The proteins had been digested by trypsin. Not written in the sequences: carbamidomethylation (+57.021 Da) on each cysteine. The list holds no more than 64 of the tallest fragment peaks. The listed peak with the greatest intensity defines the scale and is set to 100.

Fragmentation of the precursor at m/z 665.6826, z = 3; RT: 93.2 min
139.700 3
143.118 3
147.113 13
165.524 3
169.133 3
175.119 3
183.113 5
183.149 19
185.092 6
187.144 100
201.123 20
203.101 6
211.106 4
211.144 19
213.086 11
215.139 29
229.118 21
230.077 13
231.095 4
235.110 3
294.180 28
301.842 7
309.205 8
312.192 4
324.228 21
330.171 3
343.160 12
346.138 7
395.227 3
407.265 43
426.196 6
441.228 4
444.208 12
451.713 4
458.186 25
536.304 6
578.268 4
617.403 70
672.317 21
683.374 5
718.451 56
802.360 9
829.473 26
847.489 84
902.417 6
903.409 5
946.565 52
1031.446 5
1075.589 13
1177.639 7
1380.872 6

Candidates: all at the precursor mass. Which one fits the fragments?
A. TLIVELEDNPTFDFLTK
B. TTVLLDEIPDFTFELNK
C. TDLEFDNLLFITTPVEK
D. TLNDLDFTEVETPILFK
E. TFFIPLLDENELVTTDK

Option D: TLNDLDFTEVETPILFK. How many b and y ions does each candidate match? 2 for A, 2 for B, 2 for C, 12 for D and 1 for E.

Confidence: 99%
Annotated peaks:
147.113,y1
183.149,PI-28 internal
187.144,a2
201.123,DL-28 internal
211.144,PI internal
215.139,b2
229.118,DL internal
230.077,ND internal
294.180,y2
309.205,y5^2
312.192,TPI internal
324.228,PIL internal
343.160,LND internal
407.265,y3
426.196,b4-18
444.208,b4
458.186,NDLD internal
617.403,y5
672.317,b6
718.451,y6
802.360,b7-17
829.473,y7-18
847.489,y7
902.417,b8-18
903.409,b8-17
946.565,y8
1075.589,y9